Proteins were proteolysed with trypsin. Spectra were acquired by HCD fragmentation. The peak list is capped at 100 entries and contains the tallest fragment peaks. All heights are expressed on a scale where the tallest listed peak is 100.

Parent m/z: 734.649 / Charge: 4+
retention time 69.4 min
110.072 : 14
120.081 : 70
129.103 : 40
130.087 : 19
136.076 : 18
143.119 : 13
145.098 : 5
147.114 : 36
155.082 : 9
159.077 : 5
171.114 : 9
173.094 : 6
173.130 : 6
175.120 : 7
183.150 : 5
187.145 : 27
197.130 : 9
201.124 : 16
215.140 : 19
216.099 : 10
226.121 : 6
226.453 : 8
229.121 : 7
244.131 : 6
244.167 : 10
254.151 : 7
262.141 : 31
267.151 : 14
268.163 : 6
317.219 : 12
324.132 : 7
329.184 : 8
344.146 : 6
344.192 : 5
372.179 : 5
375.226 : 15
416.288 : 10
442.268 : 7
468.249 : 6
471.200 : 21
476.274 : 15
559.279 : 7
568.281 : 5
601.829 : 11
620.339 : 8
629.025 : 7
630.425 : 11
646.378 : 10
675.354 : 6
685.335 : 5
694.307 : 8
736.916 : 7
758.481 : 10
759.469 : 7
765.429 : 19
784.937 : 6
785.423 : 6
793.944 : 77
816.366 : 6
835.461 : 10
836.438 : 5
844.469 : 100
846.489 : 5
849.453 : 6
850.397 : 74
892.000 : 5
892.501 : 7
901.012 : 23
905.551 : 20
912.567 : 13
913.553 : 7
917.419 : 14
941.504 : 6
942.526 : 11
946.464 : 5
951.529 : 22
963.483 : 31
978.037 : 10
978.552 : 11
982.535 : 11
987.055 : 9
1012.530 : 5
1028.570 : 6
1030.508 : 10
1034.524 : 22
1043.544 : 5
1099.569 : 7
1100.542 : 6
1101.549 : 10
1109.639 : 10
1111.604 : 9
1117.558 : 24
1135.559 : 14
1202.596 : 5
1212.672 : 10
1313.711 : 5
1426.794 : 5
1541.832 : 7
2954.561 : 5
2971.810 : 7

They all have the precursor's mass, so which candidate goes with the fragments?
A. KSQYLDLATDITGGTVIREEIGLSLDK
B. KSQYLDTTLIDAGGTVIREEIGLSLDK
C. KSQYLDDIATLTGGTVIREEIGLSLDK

Which one? C, KSQYLDDIATLTGGTVIREEIGLSLDK.

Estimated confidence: 99%
Matched peaks:
* 129.103 = y1-H2O
* 130.087 = y1-NH3
* 136.076 = imm. Y
* 143.119 = internal IG-CO
* 145.098 = internal AT-CO
* 147.114 = y1
* 155.082 = internal AT-H2O
* 159.077 = internal TG
* 171.114 = internal IG
* 173.094 = internal AT
* 173.130 = internal TV-CO
* 187.145 = internal TL-CO
* 197.130 = internal TL-H2O
* 201.124 = internal TV
* 215.140 = internal TL
* 216.099 = internal SQ
* 229.121 = internal LD
* 244.131 = y2-H2O
* 262.141 = y2
* 329.184 = internal LTGG
* 344.146 = internal LDD
* 344.192 = b3
* 372.179 = internal EEI
* 375.226 = y3
* 559.279 = b10-H2O²⁺
* 568.281 = b10²⁺
* 620.339 = b5
* 675.354 = b12²⁺
* 736.916 = y13²⁺
* 765.429 = y14²⁺
* 784.937 = y15-H2O²⁺
* 785.423 = y15-NH3²⁺
* 793.944 = y15²⁺
* 835.461 = y16-H2O²⁺
* 844.469 = y16²⁺
* 850.397 = b7
* 892.000 = y17-H2O²⁺
* 892.501 = y17-NH3²⁺
* 901.012 = y17²⁺
* 942.526 = y18-H2O²⁺
* 946.464 = b8-NH3
* 951.529 = y18²⁺
* 963.483 = b8
* 978.037 = y19-H2O²⁺
* 978.552 = y19-NH3²⁺
* 987.055 = y19²⁺
* 1034.524 = b9
* 1117.558 = b10-H2O
* 1135.559 = b10